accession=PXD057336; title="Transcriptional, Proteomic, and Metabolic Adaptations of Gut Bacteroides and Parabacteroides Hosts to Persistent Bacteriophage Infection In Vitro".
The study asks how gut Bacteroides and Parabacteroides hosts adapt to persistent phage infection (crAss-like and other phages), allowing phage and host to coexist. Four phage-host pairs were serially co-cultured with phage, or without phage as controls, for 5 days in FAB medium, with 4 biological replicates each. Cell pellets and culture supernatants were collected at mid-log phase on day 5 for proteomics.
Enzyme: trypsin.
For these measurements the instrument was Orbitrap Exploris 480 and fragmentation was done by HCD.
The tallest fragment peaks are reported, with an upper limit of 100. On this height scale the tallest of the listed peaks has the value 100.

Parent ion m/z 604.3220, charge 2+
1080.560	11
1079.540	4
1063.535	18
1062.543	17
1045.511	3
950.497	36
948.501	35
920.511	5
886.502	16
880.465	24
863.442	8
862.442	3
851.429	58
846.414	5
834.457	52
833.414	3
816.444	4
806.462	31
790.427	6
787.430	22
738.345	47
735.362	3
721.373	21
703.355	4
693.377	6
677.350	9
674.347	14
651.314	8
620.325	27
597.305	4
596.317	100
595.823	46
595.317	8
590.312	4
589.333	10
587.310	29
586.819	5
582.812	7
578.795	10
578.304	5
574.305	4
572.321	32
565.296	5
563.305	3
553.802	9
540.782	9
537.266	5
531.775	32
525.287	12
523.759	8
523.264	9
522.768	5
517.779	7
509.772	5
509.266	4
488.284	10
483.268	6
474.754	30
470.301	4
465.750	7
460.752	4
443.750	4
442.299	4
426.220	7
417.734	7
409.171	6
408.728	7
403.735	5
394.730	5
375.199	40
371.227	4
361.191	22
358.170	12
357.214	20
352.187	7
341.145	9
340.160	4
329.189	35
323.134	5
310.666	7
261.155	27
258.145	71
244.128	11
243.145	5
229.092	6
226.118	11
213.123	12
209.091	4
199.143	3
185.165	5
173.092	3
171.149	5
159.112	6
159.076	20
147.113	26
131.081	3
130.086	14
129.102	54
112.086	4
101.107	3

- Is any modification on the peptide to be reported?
  Yes, report oxidation on M9.

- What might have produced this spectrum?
  1) TGVVLSNKM[Oxidation]DK | secure, 99%

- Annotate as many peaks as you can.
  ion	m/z
y1	147.113
y3	409.171
y4	537.266
y5	651.314
y6	738.345
y7	851.429
y7 2+	426.220
y8	950.497
y9 2+	525.287
y10 2+	553.802
b2	159.076
b3	258.145
b4	357.214
b5	470.301
y1-H2O	129.102
y1-NH3	130.086
y2-H2O	244.128
y6-CH4SO	674.347
y7-CH4SO	787.430
y7-H2O	833.414
y8-CH4SO	886.502
a2	131.081
a5	442.299
p-CH4SO 2+	572.321
p-H2O 2+	595.317
imm. K	101.107

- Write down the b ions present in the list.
  b2, b3, b4 and b5.

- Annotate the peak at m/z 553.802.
  Ion y10 2+ is the peak at m/z 553.802: the last 10 residues (GVVLSNKMDK), charge 2+.

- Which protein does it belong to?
  Small ribosomal subunit protein uS17 (rpsQ, A0A3E4NMX8, Bacteroides xylanisolvens), residues 15 to 25.

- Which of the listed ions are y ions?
  y1, y3, y4, y5, y6, y7, y8, y9 and y10.